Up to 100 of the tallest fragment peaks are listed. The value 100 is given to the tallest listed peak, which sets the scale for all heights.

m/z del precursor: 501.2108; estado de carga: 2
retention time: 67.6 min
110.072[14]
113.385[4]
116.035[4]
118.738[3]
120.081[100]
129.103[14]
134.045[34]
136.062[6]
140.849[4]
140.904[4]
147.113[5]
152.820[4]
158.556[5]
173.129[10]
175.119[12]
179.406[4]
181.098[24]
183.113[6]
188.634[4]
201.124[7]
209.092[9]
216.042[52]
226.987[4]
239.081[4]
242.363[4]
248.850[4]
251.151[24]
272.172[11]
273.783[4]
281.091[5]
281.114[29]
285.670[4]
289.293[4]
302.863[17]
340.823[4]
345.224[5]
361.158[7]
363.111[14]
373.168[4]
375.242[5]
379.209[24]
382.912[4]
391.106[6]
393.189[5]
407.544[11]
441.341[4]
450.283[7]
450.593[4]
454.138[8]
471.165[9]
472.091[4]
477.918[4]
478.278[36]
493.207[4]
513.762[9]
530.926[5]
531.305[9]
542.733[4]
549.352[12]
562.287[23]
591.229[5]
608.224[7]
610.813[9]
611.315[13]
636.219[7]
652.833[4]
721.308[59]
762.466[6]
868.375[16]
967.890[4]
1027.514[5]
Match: LHQVY[+79.9663]FD, fairly confident
Modifications: phosphorylation on Y5
Theoretical neutral mass: 1000.4055 Da
Error: +1.5 ppm
Bonds covered: 5 of 6
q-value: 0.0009
Protein's organism: Homo sapiens
Neutral mass: 1000.407 Da
Peptide ends: one end was not made by the enzyme
Order taken from the database: L1-H2
Peak labels: imm(H) 110.07; y1-H2O 116.04; imm(F) 120.08; y1 134.05; imm(Y(ph)) 216.04; b2 251.15; y2 281.11; b5++ 361.16; internal-Y[+79.9663]F-CO 363.11; b3 379.21; internal-Y[+79.9663]F 391.11; a4 450.28; internal-QVY[+79.9663] 471.17; b4 478.28; internal-HQVY[+79.9663] 608.22; b5 721.31; b6 868.38

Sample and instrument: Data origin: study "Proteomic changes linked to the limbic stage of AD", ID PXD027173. Sample from Homo sapiens. Protein digestion was performed with trypsin. Fragmentation by HCD; spectra measured on Q Exactive HF.